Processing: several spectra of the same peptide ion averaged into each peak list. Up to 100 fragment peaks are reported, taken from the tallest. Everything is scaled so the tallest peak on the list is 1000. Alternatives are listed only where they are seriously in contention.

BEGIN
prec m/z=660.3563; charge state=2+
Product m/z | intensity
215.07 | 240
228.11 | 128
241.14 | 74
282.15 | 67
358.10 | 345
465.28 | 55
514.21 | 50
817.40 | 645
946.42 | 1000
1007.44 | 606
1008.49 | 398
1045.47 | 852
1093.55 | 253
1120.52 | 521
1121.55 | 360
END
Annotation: [(1007.44, "y9"), (1008.49, "y9 isotope"), (1120.52, "y10"), (1121.55, "y10 isotope")]
Plausible peptides:
1) AQITSLSETLEK (confidence 0.60)

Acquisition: Source organism: Zea mays. These are HCD spectra. The fragment scans are low resolution (about ±0.5 m/z).